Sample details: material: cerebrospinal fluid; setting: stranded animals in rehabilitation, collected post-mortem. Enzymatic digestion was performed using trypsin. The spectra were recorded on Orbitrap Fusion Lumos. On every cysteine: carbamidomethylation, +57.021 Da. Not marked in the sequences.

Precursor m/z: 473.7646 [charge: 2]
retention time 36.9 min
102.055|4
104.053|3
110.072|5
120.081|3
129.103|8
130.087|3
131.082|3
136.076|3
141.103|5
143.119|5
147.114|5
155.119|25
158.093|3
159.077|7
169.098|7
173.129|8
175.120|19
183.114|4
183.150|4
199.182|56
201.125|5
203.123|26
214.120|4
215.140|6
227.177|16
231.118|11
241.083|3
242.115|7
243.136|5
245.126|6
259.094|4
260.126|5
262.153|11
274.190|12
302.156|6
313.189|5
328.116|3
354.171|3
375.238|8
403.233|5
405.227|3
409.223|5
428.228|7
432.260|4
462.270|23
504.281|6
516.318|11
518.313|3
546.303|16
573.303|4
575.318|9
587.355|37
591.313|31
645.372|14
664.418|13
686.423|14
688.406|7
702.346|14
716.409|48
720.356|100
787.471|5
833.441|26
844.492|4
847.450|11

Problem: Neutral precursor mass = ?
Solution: M = (m/z − 1.00728) × 2 = 945.515 Da.

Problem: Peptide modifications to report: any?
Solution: Modifications to report: none.

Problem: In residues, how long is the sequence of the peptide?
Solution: 9 amino acid residues.

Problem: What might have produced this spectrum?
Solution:
#1 VMAVNSLGR (prob. 0.90)
#2 LLEESISR (prob. 0.05)
The evidence is split between these peptides.

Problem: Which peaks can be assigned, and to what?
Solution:
| m/z | ion |
|---|---|
| 716.409 | y7 |
| 203.123 | a2 |
| 175.120 | y1 |
| 546.303 | y5 |
| 645.372 | y6 |
| 231.118 | b2 |
| 847.450 | y8 |
| 302.156 | b3 |
| 432.260 | y4 |
| 158.093 | y1-NH3 |
| 104.053 | imm. M |
Probable second peptide in the scan: TGTVALEVR, charge 2, m/z 473.27; its peaks: b2 159.077, b3 260.126, y2 274.190, y3 403.233, y4 516.318, y5 587.355, y6 686.423, y7 787.471, y8 844.492